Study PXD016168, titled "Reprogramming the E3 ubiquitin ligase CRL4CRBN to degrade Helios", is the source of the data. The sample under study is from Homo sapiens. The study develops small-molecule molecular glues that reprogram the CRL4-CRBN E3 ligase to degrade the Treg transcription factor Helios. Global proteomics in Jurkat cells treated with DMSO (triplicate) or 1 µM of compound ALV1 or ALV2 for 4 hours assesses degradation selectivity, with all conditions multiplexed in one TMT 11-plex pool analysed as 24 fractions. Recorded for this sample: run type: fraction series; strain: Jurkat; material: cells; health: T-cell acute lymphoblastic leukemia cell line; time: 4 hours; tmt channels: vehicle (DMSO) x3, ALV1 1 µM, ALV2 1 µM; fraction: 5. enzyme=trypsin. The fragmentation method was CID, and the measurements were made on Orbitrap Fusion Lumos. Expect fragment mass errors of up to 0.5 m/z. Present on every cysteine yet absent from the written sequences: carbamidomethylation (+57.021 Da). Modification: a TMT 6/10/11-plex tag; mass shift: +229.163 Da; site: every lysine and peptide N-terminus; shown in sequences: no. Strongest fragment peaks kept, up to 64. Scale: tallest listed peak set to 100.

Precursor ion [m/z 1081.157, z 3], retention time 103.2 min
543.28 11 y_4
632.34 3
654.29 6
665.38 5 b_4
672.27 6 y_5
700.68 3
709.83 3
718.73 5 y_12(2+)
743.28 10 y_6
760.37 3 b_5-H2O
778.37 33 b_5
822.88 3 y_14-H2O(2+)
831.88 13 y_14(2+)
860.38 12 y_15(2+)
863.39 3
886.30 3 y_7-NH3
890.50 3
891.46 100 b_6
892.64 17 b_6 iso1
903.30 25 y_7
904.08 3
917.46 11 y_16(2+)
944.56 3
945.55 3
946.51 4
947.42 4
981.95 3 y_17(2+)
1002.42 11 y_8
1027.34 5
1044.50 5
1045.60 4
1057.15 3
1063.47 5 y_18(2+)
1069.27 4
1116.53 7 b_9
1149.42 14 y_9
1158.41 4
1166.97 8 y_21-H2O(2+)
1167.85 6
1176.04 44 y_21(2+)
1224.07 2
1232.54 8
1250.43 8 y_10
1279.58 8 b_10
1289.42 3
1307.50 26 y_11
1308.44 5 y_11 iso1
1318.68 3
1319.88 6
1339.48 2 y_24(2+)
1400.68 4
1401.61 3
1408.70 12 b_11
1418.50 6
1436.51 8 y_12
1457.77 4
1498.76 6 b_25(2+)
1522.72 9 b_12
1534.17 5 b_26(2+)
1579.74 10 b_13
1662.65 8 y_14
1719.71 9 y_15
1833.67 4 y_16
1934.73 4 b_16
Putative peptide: CSSTLLPGAYENGPEEGTFVCAEHCAR
Confidence: very strong, 99%
Other candidates: -
Explained intensity: 81%
Backbone bonds with an ion: 20 of 26
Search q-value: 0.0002
Observed mass: 3240.449 Da
Order taken from the database: C1-S3, P7-A9, P14-E15, H24-C25